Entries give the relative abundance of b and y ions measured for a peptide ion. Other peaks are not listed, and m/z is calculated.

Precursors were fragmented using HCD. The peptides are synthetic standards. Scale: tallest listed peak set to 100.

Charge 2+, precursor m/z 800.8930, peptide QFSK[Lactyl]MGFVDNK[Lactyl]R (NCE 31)
[
175.119,40% [y1]
276.134,10% [b2]
363.166,14% [b3]
375.235,4% [y2]
454.235,2% [y7^2+]
489.278,26% [y3]
563.282,3% [b4]
604.305,29% [y4]
619.814,1% [y9^2+]
703.373,20% [y5]
850.442,5% [y6]
907.463,100% [y7]
1038.504,55% [y8]
1112.508,1% [b9]
1238.620,10% [y9]
1325.652,26% [y10]
1426.667,3% [b11]
]

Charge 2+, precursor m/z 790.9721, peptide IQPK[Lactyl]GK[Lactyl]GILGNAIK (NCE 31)
[
147.113,17% [y1]
242.150,32% [b2]
260.197,8% [y2]
331.234,3% [y3]
393.248,1% [y8^2+]
445.277,1% [y4]
502.298,8% [y5]
521.816,1% [y10^2+]
540.327,1% [b9^2+]
596.340,1% [b5]
615.382,8% [y6]
621.874,4% [y11^2+]
670.401,100% [y12^2+]
728.466,3% [y7]
785.488,11% [y8]
985.604,4% [y9]
1042.625,24% [y10]
1242.742,2% [y11]
1339.794,54% [y12]
]

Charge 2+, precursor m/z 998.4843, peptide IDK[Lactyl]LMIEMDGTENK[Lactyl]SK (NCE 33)
[
147.113,8% [y1]
229.118,11% [b2]
234.145,8% [y2]
429.234,100% [b3]
434.261,16% [y3]
542.318,13% [b4]
548.304,18% [y4]
660.315,3% [b11^2+]
673.359,7% [b5]
677.346,10% [y5]
778.394,5% [y6]
835.416,27% [y7]
950.443,16% [y8]
1081.483,21% [y9]
1210.526,24% [y10]
1323.610,17% [y11]
1454.650,13% [y12]
1567.734,5% [y13]
]

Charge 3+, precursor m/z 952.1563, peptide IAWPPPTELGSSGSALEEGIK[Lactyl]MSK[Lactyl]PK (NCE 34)
[
147.113,35% [y1]
185.128,12% [b2]
244.166,100% [y2]
371.208,9% [b3]
444.282,25% [y3]
468.261,8% [b4]
531.314,19% [y4]
662.354,26% [y5]
662.366,26% [b6]
862.470,35% [y6]
1032.576,17% [y8]
1161.618,12% [y9]
1290.661,15% [y10]
]

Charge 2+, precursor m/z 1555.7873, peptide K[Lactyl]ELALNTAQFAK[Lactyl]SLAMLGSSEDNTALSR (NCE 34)
[
175.119,49% [y1]
330.166,22% [b2]
443.250,59% [b3]
514.287,42% [b4]
661.363,31% [y6]
1136.518,100% [y11]
1249.602,58% [y12]
1380.642,48% [y13]
1451.679,61% [y14]
1651.796,52% [y16]
]

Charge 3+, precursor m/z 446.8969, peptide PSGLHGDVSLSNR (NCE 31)
[
175.119,26% [y1]
185.092,14% [b2]
188.601,1% [y3^2+]
242.114,6% [b3]
245.143,4% [y4^2+]
246.632,25% [b5^2+]
275.143,20% [b6^2+]
288.659,1% [y5^2+]
289.162,6% [y2]
332.656,100% [b7^2+]
338.193,1% [y6^2+]
355.198,8% [b4]
376.194,73% [y3]
382.190,13% [b8^2+]
425.706,11% [b9^2+]
489.278,32% [y4]
492.257,8% [b5]
492.746,58% [y9^2+]
525.764,1% [b11^2+]
549.278,7% [b6]
549.289,7% [y10^2+]
576.310,77% [y5]
577.799,21% [y11^2+]
621.315,84% [y12^2+]
664.305,19% [b7]
675.378,29% [y6]
763.373,5% [b8]
790.405,16% [y7]
847.427,56% [y8]
850.405,5% [b9]
963.489,1% [b10]
984.486,6% [y9]
]

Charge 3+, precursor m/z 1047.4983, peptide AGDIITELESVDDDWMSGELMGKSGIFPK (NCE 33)
[
129.066,27% [b2]
147.113,85% [y1]
357.177,61% [b4]
470.261,100% [b5]
571.309,43% [b6]
700.351,56% [b7]
813.435,28% [b8]
942.478,32% [b9]
]

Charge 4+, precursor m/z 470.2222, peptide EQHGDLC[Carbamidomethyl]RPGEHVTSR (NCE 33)
[
175.119,21% [y1]
231.637,3% [y4^2+]
262.151,10% [y2]
300.167,12% [y5^2+]
363.199,100% [y3]
395.167,6% [b3]
437.891,14% [y11^3+]
441.725,11% [y8^2+]
462.267,53% [y4]
476.233,5% [y12^3+]
495.241,21% [y13^3+]
540.927,55% [y14^3+]
599.326,6% [y5]
599.791,15% [y10^2+]
640.278,8% [b11^2+]
656.333,16% [y11^2+]
713.846,7% [y12^2+]
742.357,34% [y13^2+]
882.443,10% [y8]
]

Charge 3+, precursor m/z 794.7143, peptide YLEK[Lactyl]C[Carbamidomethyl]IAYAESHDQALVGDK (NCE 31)
[
147.113,76% [y1]
262.140,37% [y2]
277.155,100% [b2]
319.161,67% [y3]
383.676,3% [b5^2+]
406.197,38% [b3]
418.230,55% [y4]
423.222,4% [y8^2+]
475.736,2% [b7^2+]
491.751,22% [y9^2+]
531.314,15% [y5]
535.267,35% [y10^2+]
599.789,10% [y11^2+]
602.351,16% [y6]
606.313,37% [b4]
635.307,9% [y12^2+]
700.824,8% [b11^2+]
716.839,38% [y13^2+]
730.409,15% [y7]
752.357,57% [y14^2+]
808.899,24% [y15^2+]
826.867,5% [b13^2+]
845.436,50% [y8]
879.428,6% [b6]
982.495,53% [y9]
1069.527,8% [y10]
1110.036,1% [y19^2+]
1198.570,13% [y11]
1269.607,31% [y12]
1313.608,1% [b10]
1432.670,19% [y13]
1503.707,23% [y14]
1616.792,7% [y15]
]

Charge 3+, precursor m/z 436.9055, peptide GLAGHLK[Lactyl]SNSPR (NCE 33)
[
171.113,25% [b2]
175.119,13% [y1]
242.150,2% [b3]
272.172,13% [y2]
359.204,11% [y3]
436.230,3% [b5]
473.247,12% [y4]
505.773,42% [y8^2+]
534.283,14% [y9^2+]
549.314,2% [b6]
560.279,57% [y5]
569.802,35% [y10^2+]
760.395,100% [y6]
873.479,94% [y7]
1010.538,2% [y8]
]

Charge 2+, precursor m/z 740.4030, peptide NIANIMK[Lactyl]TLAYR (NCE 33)
[
175.119,35% [y1]
228.134,59% [b2]
299.171,26% [b3]
338.182,7% [y2]
409.219,15% [y3]
413.214,15% [b4]
522.303,9% [y4]
526.298,5% [b5]
623.351,25% [y5]
823.467,31% [y6]
954.508,99% [y7]
1067.592,25% [y8]
1181.635,65% [y9]
1252.672,100% [y10]
]